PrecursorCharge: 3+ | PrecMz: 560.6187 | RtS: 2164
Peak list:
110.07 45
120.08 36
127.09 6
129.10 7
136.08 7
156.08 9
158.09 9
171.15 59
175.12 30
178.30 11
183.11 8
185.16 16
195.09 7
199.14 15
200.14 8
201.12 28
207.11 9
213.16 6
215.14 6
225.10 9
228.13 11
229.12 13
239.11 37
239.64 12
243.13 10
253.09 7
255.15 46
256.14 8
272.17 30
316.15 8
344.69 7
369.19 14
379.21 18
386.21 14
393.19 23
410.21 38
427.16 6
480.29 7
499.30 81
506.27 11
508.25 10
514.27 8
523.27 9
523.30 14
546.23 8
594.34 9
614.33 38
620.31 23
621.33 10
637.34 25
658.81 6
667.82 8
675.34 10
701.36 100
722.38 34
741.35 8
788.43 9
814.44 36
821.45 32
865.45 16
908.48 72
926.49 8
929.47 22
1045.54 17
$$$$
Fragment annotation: imm H 110.07, imm F 120.08, y1-NH3 158.09, a2 171.15, y1 175.12, b2 199.14, y3 379.21, internal SSDH 427.16, y4 508.25, y9-H2O^2 514.27, y9^2 523.27, y5 621.33, y12-H2O^2 658.81, y12^2 667.82, y6 722.38, y13^2 741.35, y7 821.45, y8 908.48, y9 1045.54
Proposed peptide: VVFSSDHSVTLEGFR
Match confidence: 0.99
Next best: none in contention
Mass error: +1.7 ppm
Matched intensity: 34%
Bonds covered: 10 of 14
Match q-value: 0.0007
From protein: Cubilin (O3P69_001286, A0AAW0URK2)
Position in protein: 3893-3907
Precursor neutral mass: 1678.834 Da
Order taken from the database: S4-D6, G13-F14

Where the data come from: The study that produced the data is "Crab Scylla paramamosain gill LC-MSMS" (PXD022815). The sample was prepared from Scylla paramamosain. Proteins were digested with trypsin. Run on Orbitrap Fusion Lumos, fragmented with HCD.